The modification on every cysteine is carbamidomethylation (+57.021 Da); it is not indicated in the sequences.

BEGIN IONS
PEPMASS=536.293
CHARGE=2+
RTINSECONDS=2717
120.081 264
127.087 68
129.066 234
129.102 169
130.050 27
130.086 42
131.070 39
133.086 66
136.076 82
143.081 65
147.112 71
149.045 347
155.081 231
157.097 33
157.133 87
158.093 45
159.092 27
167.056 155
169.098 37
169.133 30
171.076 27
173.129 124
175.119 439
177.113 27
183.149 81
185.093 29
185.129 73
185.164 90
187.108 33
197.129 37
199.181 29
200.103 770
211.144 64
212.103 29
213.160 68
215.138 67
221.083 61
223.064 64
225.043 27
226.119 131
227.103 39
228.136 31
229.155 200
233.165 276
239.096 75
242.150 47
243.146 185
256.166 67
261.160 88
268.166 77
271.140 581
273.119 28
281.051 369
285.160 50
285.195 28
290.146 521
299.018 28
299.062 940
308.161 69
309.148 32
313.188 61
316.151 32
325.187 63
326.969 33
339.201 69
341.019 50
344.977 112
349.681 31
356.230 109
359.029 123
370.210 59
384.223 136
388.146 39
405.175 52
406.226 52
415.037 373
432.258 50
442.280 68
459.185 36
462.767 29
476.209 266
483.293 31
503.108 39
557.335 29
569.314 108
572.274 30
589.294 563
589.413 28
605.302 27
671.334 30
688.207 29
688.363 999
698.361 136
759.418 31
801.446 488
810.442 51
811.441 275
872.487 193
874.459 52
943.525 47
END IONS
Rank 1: GAAAIVLADDR
Conf.: firm
Formula: C45H78N14O16 | Calculated monoisotopic mass: 1070.5720 Da | Cleavages seen: 9 of 10 | Precursor neutral mass: 1070.571 Da | Order not fixed by the main ion series: G1-A2
Interpreted peaks: 129.066 b2, 143.081 internal AA, 157.133 internal AI-CO, 158.093 y1-NH3, 175.119 y1, 185.129 internal AI, 185.164 internal IV-CO, 200.103 b3, 213.160 internal IV, 243.146 a4, 256.166 internal AAI, 271.140 b4, 273.119 y2-NH3, 290.146 y2, 356.230 a5, 384.223 b5, 388.146 y3-NH3, 405.175 y3, 459.185 y4-NH3, 476.209 y4, 483.293 b6, 572.274 y5-NH3, 589.294 y5, 671.334 y6-NH3, 688.363 y6, 801.446 y7, 872.487 y8, 943.525 y9

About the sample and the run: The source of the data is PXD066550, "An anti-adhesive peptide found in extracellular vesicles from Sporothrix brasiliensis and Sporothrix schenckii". organism=Sporothrix sp. Enzyme used for proteolysis: trypsin. The mass spectrometer used was Orbitrap Exploris 480, with HCD as the fragmentation method.